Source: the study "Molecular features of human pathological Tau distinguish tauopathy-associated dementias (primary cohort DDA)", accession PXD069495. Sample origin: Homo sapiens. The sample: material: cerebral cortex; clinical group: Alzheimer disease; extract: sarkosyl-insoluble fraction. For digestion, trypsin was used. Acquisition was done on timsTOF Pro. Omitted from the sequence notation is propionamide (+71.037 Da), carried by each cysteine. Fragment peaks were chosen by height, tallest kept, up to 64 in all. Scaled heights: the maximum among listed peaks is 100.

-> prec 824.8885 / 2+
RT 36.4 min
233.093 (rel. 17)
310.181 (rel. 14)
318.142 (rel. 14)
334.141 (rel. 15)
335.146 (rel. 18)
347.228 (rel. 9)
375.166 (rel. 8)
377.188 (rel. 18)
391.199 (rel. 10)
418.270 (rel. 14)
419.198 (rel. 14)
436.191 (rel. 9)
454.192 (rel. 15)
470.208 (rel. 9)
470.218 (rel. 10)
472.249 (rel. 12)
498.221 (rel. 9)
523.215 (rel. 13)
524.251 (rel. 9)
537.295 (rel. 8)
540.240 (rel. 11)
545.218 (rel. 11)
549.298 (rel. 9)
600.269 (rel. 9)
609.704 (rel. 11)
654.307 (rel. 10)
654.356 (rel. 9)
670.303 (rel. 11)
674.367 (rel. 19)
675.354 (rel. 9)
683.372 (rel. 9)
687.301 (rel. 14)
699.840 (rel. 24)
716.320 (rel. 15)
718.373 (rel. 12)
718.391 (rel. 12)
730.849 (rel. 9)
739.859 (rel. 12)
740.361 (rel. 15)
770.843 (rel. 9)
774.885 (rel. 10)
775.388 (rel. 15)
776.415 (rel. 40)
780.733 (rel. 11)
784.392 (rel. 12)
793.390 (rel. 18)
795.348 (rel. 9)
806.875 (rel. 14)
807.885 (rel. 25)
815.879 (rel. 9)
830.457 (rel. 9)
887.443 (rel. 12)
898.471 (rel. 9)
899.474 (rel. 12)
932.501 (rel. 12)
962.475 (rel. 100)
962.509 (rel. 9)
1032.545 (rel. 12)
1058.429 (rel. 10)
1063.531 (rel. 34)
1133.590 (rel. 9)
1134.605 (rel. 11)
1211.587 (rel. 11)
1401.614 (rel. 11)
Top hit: YSTSFTPM[Oxidation]YHAVTK
P(correct): 80%
Lower-ranked matches: YSTSFTP[Oxidation]MYHAVTK (prob. 15%)
Localization is not certain.
Organism: Homo sapiens
Neutral mass: 1647.762 Da
Ion assignments (first sequence): y3 347.228 | y4 418.270 | y6 718.391 | y8 962.475 | y9 1063.531 | y12(2+) 699.840 | b6 687.301 | b12 1401.614 | b2-H2O 233.093 | b3-H2O 334.141 | prec-H2O(2+) 815.879 | int PM[Oxidation]YH 545.218